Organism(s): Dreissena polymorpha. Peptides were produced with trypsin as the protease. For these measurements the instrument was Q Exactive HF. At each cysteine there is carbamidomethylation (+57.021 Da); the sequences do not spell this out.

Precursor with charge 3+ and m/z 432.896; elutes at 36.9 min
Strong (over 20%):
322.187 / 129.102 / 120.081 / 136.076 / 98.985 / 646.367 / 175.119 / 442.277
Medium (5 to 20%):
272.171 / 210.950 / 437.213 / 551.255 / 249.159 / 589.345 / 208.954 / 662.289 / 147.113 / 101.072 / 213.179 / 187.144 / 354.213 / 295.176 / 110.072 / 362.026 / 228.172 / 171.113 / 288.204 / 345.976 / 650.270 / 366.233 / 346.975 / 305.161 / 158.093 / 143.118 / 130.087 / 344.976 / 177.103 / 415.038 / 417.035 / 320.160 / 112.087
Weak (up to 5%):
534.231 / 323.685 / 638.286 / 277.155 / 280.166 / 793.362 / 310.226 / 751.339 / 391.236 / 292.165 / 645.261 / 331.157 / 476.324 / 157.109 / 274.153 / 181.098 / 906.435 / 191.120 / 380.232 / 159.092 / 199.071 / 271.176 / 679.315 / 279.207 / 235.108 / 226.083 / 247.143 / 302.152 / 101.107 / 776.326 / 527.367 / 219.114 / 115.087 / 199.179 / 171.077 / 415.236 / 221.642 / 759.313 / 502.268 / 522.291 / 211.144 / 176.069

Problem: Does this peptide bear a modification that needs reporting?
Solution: Nope.

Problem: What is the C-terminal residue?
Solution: R (arginine).

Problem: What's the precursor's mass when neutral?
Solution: 1295.666 Da, obtained as 3 × (m/z − 1.00728).

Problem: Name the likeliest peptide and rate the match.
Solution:
  VKYLNQNDFR 99%

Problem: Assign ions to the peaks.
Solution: 101.072 -> imm(Q); 101.107 -> imm(K); 112.087 -> imm(R-NH3); 120.081 -> imm(F); 136.076 -> imm(Y); 157.109 -> y1-H2O+; 158.093 -> y1-NH3+; 175.119 -> y1+; 211.144 -> b2-NH3+; 219.114 -> y3++; 228.172 -> b2+; 305.161 -> y2-NH3+; 322.187 -> y2+; 331.157 -> y5-H2O++; 391.236 -> b3+; 437.213 -> y3+; 534.231 -> y4-NH3+; 551.255 -> y4+; 662.289 -> y5-NH3+; 679.315 -> y5+; 776.326 -> y6-NH3+; 793.362 -> y6+; 906.435 -> y7+